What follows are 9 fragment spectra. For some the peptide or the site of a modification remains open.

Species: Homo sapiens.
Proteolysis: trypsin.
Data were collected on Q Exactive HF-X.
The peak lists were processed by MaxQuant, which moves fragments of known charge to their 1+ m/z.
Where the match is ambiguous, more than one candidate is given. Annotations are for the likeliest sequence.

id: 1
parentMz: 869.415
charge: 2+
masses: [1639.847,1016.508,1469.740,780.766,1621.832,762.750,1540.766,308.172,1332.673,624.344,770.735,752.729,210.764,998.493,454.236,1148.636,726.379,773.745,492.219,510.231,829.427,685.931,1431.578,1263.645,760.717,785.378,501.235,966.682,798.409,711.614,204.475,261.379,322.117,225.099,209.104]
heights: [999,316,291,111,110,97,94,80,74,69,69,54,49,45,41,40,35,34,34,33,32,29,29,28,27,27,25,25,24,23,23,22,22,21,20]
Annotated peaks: 308.172 (b3) | 492.219 (b5-H3PO4) | 624.344 (b6-H3PO4) | 998.493 (y10-H2O) | 1016.508 (y10) | 1148.636 (y11) | 1263.645 (y12) | 1332.673 (y13-H3PO4) | 1469.740 (y14-H3PO4) | 1540.766 (y15-H3PO4)
Sequence: VAHS(+79.97)DK(+4.03)PGSTSTASFR(+6.02) (90%)
Modifications: phosphorylation on S4, a SILAC label on K6 and a heavy SILAC label on R16 | Chemical formula: C63[13C]6H107[2H]4N22O28P | Theoretical neutral mass: 1736.8128 Da | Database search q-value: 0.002 | Measured neutral mass: 1736.815 Da

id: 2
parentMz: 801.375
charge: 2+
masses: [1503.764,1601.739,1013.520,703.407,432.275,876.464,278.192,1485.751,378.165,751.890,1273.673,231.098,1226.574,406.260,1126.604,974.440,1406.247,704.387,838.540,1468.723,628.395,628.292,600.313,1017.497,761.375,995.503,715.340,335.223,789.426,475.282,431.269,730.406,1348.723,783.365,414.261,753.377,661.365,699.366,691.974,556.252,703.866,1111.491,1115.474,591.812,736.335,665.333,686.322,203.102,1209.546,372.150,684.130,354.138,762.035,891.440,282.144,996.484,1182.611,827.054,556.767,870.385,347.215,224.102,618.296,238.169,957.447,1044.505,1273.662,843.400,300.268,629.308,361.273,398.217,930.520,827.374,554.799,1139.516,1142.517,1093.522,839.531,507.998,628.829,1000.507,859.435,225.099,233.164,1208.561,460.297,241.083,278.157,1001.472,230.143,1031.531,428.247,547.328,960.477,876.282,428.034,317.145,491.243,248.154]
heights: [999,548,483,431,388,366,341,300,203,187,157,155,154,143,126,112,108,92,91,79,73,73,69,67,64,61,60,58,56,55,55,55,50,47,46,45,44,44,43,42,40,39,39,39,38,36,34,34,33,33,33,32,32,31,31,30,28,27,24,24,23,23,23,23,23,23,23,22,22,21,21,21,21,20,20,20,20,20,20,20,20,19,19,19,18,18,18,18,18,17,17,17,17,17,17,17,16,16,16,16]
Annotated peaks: 203.102 (a2) | 231.098 (b2) | 278.192 (y2) | 347.215 (y3-H3PO4) | 378.165 (b3) | 398.217 (FLH internal) | 460.297 (y4-H3PO4) | 491.243 (b4) | 547.328 (y5-H3PO4) | 556.252 (y9 2+) | 661.365 (y6-H3PO4) | 686.322 (y11 2+) | 715.340 (b6) | 789.426 (y7-H3PO4) | 843.400 (b7) | 870.385 (y7-NH3) | 876.464 (y8-H3PO4) | 957.447 (b8) | 974.440 (y8) | 1013.520 (y9-H3PO4) | 1111.491 (y9) | 1126.604 (y10-H3PO4) | 1226.574 (b11-H3PO4) | 1273.673 (y11-H3PO4) | 1601.739 (precursor)
Sequence: TEFLHSQNSLS(+79.97)PR(+6.02) (95%)
Modifications: phosphorylation on S11 and a heavy SILAC label on R13 | Chemical formula: C59[13C]6H103N20O25P | Theoretical neutral mass: 1600.7342 Da | Measured neutral mass: 1600.735 Da

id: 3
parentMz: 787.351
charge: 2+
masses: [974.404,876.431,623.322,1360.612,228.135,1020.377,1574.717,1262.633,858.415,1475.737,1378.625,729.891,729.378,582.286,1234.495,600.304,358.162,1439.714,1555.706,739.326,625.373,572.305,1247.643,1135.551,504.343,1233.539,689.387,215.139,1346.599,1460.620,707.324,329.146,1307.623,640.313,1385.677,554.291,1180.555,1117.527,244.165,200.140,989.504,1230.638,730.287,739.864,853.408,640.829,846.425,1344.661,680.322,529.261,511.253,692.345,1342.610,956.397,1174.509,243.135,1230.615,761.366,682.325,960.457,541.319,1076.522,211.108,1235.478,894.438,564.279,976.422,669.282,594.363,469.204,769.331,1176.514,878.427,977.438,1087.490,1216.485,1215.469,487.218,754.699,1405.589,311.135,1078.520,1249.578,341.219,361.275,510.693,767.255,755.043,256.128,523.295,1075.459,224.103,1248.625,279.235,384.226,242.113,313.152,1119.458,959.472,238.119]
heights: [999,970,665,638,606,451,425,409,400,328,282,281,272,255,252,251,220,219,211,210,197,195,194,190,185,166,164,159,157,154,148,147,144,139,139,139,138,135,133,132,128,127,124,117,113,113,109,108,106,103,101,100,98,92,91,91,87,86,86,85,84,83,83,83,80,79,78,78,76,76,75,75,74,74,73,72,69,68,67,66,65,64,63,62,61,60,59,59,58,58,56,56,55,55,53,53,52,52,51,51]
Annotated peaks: 224.103 (PSG-H2O internal) | 228.135 (a3) | 238.119 (b3-H2O) | 242.113 (PSG internal) | 256.128 (b3) | 313.152 (b4) | 329.146 (PSGS internal) | 469.204 (b6-H2O) | 487.218 (b6) | 529.261 (PSGSSL internal) | 572.305 (a7) | 582.286 (b7-H2O) | 600.304 (b7) | 623.322 (y6) | 692.345 (y7-H3PO4) | 853.408 (b10-H3PO4) | 876.431 (y9-H3PO4) | 956.397 (y9-H2O) | 974.404 (y9) | 989.504 (y10-H3PO4) | 1076.522 (y11-H3PO4) | 1087.490 (y10) | 1174.509 (y11) | 1307.623 (y14-H3PO4) | 1405.589 (y14)
Sequence: APSGSSLPSS(+79.97)PGSNSR(+6.02) (95%)
Modifications: phosphorylation on S10 and a heavy SILAC label on R16 | Chemical formula: C53[13C]6H99N20O28P | Theoretical neutral mass: 1572.6877 Da | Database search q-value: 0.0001 | Measured neutral mass: 1572.687 Da

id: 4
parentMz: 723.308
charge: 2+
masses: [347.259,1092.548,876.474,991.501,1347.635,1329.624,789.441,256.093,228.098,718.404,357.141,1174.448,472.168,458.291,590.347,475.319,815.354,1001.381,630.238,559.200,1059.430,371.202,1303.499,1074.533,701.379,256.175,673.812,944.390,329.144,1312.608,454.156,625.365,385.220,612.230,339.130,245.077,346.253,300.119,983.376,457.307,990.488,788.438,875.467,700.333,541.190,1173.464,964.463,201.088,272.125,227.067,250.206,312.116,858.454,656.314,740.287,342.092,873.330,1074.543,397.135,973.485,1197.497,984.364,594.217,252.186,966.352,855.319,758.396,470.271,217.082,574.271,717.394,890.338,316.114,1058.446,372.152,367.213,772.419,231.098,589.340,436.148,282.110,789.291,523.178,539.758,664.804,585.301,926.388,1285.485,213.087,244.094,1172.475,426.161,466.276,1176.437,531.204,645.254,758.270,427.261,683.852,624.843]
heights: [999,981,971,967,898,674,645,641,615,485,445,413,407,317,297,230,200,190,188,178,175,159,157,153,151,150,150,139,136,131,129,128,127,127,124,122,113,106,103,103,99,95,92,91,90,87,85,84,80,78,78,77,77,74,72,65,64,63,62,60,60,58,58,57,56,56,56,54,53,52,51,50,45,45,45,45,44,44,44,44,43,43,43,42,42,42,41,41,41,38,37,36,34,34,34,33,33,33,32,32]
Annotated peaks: 213.087 (ET-H2O internal) | 217.082 (TD internal) | 231.098 (ET internal) | 244.094 (QD internal) | 250.206 (y2) | 256.093 (b3-H3PO4) | 347.259 (y3) | 357.141 (b4-H3PO4) | 372.152 (QDQ internal) | 457.307 (y4-H2O) | 458.291 (y4-NH3) | 472.168 (b5-H3PO4) | 475.319 (y4) | 559.200 (b6-H3PO4) | 590.347 (y5) | 630.238 (b7-H3PO4) | 701.379 (y6-NH3) | 718.404 (y6) | 772.419 (y7-NH3) | 789.441 (y7) | 873.330 (b9-H3PO4) | 876.474 (y8) | 973.485 (y9-H2O) | 991.501 (y9) | 1001.381 (b10-H3PO4) | 1074.533 (y10-H2O) | 1092.548 (y10) | 1197.497 (b12-H3PO4)
Sequence: GS(+79.97)ETDSAQDQPVK(+4.03) (98%)
Modifications: phosphorylation on S2 and a SILAC label on K13 | Chemical formula: C54H85[2H]4N16O28P | Theoretical neutral mass: 1444.6021 Da | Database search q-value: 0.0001 | Measured neutral mass: 1444.601 Da

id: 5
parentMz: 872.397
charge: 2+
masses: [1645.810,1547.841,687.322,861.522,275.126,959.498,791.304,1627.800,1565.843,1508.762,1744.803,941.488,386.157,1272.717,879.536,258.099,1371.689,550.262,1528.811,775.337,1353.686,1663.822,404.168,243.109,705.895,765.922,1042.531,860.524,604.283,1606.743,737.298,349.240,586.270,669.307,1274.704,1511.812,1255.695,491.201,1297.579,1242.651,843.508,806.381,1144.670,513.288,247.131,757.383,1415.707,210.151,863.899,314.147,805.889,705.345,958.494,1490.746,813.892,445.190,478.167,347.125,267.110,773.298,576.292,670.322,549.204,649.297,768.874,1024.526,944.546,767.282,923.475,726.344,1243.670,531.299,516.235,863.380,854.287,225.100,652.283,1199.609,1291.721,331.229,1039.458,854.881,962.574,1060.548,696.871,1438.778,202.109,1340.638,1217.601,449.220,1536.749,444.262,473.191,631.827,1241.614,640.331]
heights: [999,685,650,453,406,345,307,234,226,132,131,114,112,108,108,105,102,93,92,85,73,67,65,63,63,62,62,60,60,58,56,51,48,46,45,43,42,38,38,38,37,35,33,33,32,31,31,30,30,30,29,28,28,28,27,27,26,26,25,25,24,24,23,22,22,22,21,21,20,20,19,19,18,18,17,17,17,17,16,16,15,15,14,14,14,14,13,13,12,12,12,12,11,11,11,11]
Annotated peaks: 247.131 (a2) | 275.126 (b2) | 331.229 (y3-H2O) | 349.240 (y3) | 386.157 (b3-H2O) | 404.168 (b3) | 473.191 (b4-H2O) | 491.201 (b4) | 516.235 (y4) | 576.292 (a5) | 586.270 (b5-H2O) | 604.283 (b5) | 649.297 (b11-H3PO4 2+) | 687.322 (b6-H3PO4) | 726.344 (y12-H2O 2+) | 767.282 (b6-H2O) | 861.522 (y8-H3PO4) | 863.380 (precursor-H2O 2+) | 863.899 (precursor-NH3 2+) | 941.488 (y8-H2O) | 959.498 (y8) | 1042.531 (y9-H3PO4) | 1242.651 (y11-H3PO4) | 1297.579 (b11-H3PO4) | 1340.638 (y11) | 1371.689 (y12-H3PO4) | 1508.762 (y13-H3PO4) | 1606.743 (y13)
Sequence: HHESIT(+79.97)PPSR(+6.02)S(+79.97)PTK(+4.03) (90%)
Modifications: phosphorylation on T6, a heavy SILAC label on R10, phosphorylation on S11 and a SILAC label on K14 | Chemical formula: C61[13C]6H106[2H]4N22O28P2 | Theoretical neutral mass: 1742.7788 Da | Measured neutral mass: 1742.779 Da

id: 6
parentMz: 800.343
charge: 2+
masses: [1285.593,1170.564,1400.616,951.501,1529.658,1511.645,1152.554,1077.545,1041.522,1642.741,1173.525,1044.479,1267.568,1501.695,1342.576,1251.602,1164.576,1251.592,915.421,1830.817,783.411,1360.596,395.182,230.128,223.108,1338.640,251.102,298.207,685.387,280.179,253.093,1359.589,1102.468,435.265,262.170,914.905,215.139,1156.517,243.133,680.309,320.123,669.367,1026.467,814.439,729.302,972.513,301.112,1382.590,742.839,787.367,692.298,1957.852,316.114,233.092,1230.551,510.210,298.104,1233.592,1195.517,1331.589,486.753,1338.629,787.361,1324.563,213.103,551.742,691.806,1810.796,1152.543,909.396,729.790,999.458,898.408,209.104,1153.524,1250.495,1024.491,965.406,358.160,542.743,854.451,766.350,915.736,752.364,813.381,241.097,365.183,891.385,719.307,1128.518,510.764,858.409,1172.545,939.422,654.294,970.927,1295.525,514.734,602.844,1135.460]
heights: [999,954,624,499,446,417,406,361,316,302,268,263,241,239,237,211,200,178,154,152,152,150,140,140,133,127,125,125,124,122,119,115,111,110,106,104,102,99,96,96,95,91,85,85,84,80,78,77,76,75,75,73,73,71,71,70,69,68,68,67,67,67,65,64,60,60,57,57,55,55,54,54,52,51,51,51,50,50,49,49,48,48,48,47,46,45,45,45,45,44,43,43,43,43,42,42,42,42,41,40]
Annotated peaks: 223.108 (a2) | 233.092 (b2-H2O) | 251.102 (b2) | 298.207 (y2) | 320.123 (b3-H2O) | 435.265 (y3) | 510.764 (y9-H3PO4 2+) | 669.367 (y5) | 719.307 (b8-H3PO4) | 783.411 (y6) | 854.451 (y7) | 951.501 (y8) | 1077.545 (y10-H3PO4) | 1164.576 (y11-H3PO4) | 1251.602 (y12-H3PO4) | 1338.640 (y13-H3PO4)
Sequence: YSSSGS(+79.97)PANSFHFK(+4.03) (99%)
Modifications: phosphorylation on S6 and a SILAC label on K14 | Chemical formula: C68H91[2H]4N18O25P | Theoretical neutral mass: 1598.6704 Da | Measured neutral mass: 1598.671 Da

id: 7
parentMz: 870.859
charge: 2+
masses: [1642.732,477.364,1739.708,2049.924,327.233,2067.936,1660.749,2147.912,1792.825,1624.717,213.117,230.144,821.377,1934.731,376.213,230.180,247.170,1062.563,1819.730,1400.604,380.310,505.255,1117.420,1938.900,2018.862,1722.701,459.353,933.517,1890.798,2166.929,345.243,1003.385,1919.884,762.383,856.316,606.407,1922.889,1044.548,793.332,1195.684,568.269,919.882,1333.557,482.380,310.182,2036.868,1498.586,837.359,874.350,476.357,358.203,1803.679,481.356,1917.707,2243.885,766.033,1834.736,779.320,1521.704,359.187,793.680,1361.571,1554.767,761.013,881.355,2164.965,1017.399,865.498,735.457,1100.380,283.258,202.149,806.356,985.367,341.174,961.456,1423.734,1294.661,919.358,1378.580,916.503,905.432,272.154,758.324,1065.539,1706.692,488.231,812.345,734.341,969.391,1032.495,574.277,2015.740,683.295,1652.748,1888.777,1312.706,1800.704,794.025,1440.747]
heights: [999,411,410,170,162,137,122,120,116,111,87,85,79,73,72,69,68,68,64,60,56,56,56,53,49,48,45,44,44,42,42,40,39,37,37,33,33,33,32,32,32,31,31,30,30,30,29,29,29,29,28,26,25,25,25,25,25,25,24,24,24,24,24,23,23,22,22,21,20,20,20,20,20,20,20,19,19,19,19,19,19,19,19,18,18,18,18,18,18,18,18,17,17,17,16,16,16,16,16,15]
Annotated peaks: 310.182 (y2) | 568.269 (y4) | 683.295 (y5) | 762.383 (b7) | 812.345 (y6) | 881.355 (y7-H3PO4) | 1333.557 (b12-H3PO4) | 1400.604 (y12-H3PO4) | 1498.586 (y12)
Sequence: LEGGR(+6.02)QDS(+79.97)EDEEER(+6.02) (70%)
Measured neutral mass: 1739.703 Da

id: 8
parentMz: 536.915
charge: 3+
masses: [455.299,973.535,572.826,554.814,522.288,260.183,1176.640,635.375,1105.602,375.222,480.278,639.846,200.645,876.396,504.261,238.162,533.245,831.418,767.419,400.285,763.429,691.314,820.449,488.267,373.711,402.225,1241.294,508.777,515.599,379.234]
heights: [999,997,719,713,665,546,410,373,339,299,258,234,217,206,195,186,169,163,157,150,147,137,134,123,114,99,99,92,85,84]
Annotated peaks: 238.162 (y2) | 373.711 (y6-NH3 2+) | 375.222 (y3) | 504.261 (precursor-H3PO4 3+) | 522.288 (y4) | 533.245 (b5-H3PO4) | 635.375 (y5) | 691.314 (b7-H3PO4) | 763.429 (y6) | 820.449 (y7) | 876.396 (b9-H3PO4)
Sequence: ER(+6.02)GS(+79.97)DASGQLFHGR(+6.02) (65%); alternatively ER(+6.02)GSDAS(+79.97)GQLFHGR(+6.02) (35%)
Measured neutral mass: 1607.723 Da

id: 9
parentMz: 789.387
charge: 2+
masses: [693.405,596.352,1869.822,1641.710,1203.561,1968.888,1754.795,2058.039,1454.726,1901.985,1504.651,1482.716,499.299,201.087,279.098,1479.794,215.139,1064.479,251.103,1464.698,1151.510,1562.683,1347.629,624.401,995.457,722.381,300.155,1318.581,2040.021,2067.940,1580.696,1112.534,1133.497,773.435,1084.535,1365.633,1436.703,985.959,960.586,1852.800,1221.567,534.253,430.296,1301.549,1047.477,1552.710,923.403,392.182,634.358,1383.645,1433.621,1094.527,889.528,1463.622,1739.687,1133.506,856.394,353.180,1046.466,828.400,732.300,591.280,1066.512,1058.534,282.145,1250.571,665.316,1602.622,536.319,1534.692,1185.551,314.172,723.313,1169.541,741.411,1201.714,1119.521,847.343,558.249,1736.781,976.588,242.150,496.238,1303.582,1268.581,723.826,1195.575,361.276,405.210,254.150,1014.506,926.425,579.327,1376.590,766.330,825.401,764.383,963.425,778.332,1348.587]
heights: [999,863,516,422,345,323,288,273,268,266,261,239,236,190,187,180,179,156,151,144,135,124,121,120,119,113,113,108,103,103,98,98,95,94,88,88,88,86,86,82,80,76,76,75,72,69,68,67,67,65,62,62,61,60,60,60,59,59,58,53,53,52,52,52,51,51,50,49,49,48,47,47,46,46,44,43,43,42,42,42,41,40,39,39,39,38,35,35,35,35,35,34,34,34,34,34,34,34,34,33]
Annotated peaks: 251.103 (a2) | 279.098 (b2) | 353.180 (y6-NH3 2+) | 361.276 (y3) | 392.182 (b3) | 430.296 (y4-H3PO4) | 591.280 (b5) | 624.401 (y6-H3PO4) | 722.381 (y6) | 828.400 (a7) | 856.394 (b7) | 889.528 (y8-H3PO4) | 1058.534 (y9) | 1119.521 (b10-H3PO4)
Sequence: DYLQAQHPPS(+79.97)PIK(+4.03) (75%)
Measured neutral mass: 1576.759 Da